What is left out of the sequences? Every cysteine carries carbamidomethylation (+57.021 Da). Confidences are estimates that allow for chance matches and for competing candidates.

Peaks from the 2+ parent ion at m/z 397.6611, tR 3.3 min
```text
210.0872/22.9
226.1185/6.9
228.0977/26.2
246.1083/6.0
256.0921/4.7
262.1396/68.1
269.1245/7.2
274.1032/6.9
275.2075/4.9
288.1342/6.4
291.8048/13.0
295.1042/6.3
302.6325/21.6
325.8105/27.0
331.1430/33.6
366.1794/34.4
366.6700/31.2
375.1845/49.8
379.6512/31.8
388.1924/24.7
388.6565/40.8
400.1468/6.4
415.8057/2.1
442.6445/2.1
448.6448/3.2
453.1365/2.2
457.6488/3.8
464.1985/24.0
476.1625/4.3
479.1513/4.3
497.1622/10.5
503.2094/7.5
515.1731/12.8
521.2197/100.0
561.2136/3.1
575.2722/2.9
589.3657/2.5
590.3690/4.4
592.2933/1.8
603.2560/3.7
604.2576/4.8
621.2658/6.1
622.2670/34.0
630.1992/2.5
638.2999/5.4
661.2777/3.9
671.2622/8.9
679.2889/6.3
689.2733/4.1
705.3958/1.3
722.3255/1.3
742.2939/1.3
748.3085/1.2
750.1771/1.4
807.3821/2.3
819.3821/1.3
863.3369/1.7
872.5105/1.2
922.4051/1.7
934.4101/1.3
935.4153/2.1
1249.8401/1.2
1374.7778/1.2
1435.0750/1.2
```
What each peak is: {"262.14": "y2 +DK", "464.20": "y4 +SD", "521.22": "y5 +G", "622.27": "y6 +T", "679.29": "y7 +G", "274.10": "b3 +DGT", "503.21": "y5-H2O", "604.26": "y6-H2O", "302.63": "y6-H2O++", "661.28": "y7-H2O", "331.14": "y7-H2O++", "256.09": "b3-H2O", "400.15": "b5-H2O", "515.17": "b6-H2O", "630.20": "b7-H2O", "246.11": "a3", "388.66": "p-H2O++"}
Best hit: DGTGSDDK
Certainty: 99%
Modifications: none | Elemental formula: C29H47N9O17 | Error: -1.7 ppm | Explained intensity: 50% | Measured neutral mass: 793.308 Da

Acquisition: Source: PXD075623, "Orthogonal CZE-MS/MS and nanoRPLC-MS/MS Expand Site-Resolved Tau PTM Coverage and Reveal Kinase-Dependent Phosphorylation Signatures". The sample material stems from Homo sapiens. Conditions of this sample: material: recombinant tau protein; treatment: GSK3β in vitro phosphorylation; tau isoform: 2N4R. Enzyme: trypsin. Tandem mass spectra were obtained on Orbitrap Exploris 480 by means of HCD fragmentation.